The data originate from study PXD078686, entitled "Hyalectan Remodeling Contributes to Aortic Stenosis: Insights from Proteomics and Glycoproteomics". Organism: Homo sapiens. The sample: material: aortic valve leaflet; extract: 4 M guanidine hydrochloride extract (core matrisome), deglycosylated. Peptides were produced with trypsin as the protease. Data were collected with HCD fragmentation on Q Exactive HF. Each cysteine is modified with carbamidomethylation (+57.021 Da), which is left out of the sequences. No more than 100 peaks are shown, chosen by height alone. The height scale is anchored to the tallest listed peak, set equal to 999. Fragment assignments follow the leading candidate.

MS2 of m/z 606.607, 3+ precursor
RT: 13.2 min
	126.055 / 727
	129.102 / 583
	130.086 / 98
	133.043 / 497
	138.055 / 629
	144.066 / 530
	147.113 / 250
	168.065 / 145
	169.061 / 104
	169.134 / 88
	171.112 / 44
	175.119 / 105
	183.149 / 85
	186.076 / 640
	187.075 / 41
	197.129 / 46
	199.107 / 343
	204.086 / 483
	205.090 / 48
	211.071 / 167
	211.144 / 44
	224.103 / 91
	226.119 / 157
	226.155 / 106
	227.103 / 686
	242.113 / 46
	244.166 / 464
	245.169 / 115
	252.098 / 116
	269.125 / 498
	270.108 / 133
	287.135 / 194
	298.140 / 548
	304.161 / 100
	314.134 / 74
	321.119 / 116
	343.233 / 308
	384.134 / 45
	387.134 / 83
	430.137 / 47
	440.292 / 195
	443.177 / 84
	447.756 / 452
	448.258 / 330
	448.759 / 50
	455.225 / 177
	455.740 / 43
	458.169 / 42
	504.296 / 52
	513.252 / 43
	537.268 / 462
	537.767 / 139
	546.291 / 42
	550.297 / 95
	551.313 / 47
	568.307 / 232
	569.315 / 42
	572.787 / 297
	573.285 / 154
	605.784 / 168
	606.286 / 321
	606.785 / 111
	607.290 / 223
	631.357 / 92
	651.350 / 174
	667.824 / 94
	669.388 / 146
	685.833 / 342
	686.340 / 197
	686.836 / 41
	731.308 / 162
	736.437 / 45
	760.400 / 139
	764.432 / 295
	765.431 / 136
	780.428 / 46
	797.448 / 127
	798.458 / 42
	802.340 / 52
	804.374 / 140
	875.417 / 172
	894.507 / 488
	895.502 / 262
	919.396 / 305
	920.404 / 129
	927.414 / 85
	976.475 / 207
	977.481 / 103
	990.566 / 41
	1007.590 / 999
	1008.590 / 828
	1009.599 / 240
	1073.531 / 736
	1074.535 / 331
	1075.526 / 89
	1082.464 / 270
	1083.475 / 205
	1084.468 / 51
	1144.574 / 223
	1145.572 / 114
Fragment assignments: y9 (1073.531), y1-H2O (129.102), int PEA (298.140), immonium C(cam) (133.043), y9++ (537.268), y12++ (685.833), y9 isotope (1074.535), y3 (343.233), y10++ (572.787), y1 (147.113), y10 (1144.574), y8 (976.475), y12++ isotope (686.340), y7 (875.417), y10++ isotope (573.285), y6 (760.400), y9++ isotope (537.767), b3-H2O (270.108), y10 isotope (1145.572), b2-H2O (169.061), y8 isotope (977.481), y1-NH3 (130.086), y5 (631.357), int PTDE (443.177), int CPE (387.134), int PTD (314.134), b4-H2O (430.137), int CPEA (458.169), y12++ 2nd isotope (686.836), b2 (187.075)
Interpretation: EGTCPEAPTDECKPVK - 0.95
Modified residues: only the fixed ones
Bonds covered: 10 of 15
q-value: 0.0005
Protein's organism: Homo sapiens
Precursor neutral mass: 1816.799 Da
Likely also present: KYDEELEER, 2+, precursor 605.78. Ions: y1 (175.119), y2 (304.161), y4 (546.291), y6 (804.374), y7 (919.396), y8 (1082.464)